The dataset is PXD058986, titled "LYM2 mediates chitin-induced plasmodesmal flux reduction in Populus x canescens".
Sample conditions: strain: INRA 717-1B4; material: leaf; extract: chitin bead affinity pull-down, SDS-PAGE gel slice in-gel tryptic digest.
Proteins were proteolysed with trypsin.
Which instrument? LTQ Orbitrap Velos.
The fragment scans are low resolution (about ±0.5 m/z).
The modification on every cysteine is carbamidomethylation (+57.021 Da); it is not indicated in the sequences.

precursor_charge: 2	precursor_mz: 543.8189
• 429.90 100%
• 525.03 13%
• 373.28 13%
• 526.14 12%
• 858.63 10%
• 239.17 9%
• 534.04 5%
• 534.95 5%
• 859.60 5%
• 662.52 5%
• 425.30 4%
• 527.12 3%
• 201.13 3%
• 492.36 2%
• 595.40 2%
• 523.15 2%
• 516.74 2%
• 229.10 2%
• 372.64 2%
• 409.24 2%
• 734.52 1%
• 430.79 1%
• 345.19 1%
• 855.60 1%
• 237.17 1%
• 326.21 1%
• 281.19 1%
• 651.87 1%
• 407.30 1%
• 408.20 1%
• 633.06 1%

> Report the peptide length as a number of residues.
10 residues long.

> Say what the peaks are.
a(2)	201.13
b(2)	229.10
b(4)	425.30
y(8)^2	429.90
y(4)	492.36
b(6)	595.40
y(6)	662.52
b(8)	855.60
y(8)	858.63
y(8) iso1	859.60

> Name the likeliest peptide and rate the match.
DIPVIGFIGR, 99%

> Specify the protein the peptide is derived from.
Uncharacterized protein (POPTR_011G152200v4, A0ACC0SAF6, Populus trichocarpa), residues 430 to 439 (not unique: other genes encoding it, 5).